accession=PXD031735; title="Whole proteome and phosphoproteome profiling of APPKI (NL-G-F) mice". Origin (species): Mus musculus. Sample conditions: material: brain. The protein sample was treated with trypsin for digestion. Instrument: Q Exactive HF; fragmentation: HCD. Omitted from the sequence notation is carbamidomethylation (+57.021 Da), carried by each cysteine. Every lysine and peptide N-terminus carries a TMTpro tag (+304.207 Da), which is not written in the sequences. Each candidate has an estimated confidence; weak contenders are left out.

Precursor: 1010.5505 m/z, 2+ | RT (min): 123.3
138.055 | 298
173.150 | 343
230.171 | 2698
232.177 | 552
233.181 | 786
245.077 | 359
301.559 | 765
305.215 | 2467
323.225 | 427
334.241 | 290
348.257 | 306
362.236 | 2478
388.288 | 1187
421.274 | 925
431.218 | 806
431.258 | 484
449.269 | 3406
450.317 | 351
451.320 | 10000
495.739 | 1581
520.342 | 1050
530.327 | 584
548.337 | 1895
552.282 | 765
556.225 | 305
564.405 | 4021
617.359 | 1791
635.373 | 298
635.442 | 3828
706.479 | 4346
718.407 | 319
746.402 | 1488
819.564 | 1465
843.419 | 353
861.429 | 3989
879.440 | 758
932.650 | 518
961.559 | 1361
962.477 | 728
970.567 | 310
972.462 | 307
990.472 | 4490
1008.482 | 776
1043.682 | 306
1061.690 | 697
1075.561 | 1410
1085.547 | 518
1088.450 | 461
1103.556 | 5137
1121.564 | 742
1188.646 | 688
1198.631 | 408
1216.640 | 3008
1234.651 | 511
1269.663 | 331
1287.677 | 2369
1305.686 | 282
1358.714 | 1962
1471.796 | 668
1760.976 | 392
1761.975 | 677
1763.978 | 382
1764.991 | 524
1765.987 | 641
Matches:
1. GSVS[Phospho]EDELIAAIK (confidence 99%)
Mods: phosphorylation on S4
Calculated monoisotopic mass: 2019.0786 Da
Backbone bonds with an ion: 10 of 12
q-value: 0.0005
Organism: Mus musculus
Peak identities:
451.320  y1
1103.556  b8-H3PO4
990.472  b7-H3PO4
706.479  y4
564.405  y2
861.429  b6-H3PO4
635.442  y3
449.269  b2
1216.640  b9-H3PO4
362.236  b1
305.215  intact tag
1287.677  b10-H3PO4
1358.714  b11-H3PO4
548.337  b3
617.359  b4-H3PO4
746.402  b5-H3PO4
819.564  y5
961.559  p-H3PO4^2
520.342  a3
421.274  a2
1061.690  y7
1471.796  b12-H3PO4
530.327  b3-H2O
932.650  y6
431.258  b2-H2O
1088.450  b7
245.077  ED internal
1043.682  y7-H2O
334.241  a1